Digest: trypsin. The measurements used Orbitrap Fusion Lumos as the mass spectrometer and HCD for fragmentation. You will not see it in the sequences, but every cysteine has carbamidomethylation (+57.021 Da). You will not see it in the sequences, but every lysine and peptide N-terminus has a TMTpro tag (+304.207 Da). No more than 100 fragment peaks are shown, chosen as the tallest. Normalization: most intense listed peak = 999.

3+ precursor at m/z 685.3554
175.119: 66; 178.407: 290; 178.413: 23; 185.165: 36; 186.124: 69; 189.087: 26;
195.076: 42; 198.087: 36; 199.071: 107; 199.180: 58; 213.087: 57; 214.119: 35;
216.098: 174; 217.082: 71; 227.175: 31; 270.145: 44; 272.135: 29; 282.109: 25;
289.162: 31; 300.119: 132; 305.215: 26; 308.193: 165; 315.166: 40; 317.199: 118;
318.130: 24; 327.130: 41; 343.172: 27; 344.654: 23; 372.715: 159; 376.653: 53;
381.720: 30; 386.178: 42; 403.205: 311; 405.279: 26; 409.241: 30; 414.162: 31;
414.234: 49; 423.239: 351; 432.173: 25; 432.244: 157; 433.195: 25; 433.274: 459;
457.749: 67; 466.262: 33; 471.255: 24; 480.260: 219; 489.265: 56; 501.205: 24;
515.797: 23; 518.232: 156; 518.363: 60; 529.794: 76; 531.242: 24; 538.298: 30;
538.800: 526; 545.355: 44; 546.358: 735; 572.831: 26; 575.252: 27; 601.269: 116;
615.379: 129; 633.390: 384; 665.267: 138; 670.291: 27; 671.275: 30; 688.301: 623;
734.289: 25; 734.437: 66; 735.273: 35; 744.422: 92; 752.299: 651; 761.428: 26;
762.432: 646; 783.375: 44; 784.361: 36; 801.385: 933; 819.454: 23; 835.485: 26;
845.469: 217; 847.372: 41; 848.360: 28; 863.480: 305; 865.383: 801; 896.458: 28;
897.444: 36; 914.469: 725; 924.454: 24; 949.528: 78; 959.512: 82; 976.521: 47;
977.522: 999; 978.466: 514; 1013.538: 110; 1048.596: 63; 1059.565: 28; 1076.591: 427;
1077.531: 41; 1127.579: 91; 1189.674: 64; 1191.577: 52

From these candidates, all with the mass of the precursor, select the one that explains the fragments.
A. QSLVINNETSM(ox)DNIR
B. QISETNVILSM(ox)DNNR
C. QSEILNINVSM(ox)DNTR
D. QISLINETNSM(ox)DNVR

QISETNVILSM(ox)DNNR, choice B.

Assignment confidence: firm
Ions assigned: 175.119 (y1), 186.124 (int(NV-CO)), 189.087 (int(SE-CO)), 198.087 (int(TN-H2O)), 199.071 (int(SE-H2O)), 199.180 (int(IL-CO)), 214.119 (int(NV)), 216.098 (int(TN)), 217.082 (int(SE)), 227.175 (int(IL)), 272.135 (y2-NH3), 289.162 (y2), 300.119 (int(SET-H2O)), 305.215 (tag ion), 315.166 (int(TNV)), 318.130 (int(SET)), 344.654 (y6-CH4SO 2+), 376.653 (y6 2+), 386.178 (y3-NH3), 403.205 (y3), 405.279 (a1), 432.173 (int(SETN)), 433.195 (y7 2+), 433.274 (b1), 501.205 (y4-NH3), 518.232 (y4), 518.363 (a2), 546.358 (b2), 601.269 (y5-CH4SO), 615.379 (b3-H2O), 633.390 (b3), 665.267 (y5), 688.301 (y6-CH4SO), 734.289 (y6-H2O), 734.437 (a4), 735.273 (y6-NH3), 744.422 (b4-H2O), 752.299 (y6), 762.432 (b4), 801.385 (y7-CH4SO), 835.485 (a5), 845.469 (b5-H2O), 847.372 (y7-H2O), 848.360 (y7-NH3), 863.480 (b5), 865.383 (y7), 914.469 (y8-CH4SO), 949.528 (a6), 959.512 (b6-H2O), 977.522 (b6), 978.466 (y8), 1013.538 (y9-CH4SO), 1048.596 (a7), 1059.565 (b7-NH3), 1076.591 (b7), 1077.531 (y9), 1127.579 (y10-CH4SO), 1189.674 (b8), 1191.577 (y10)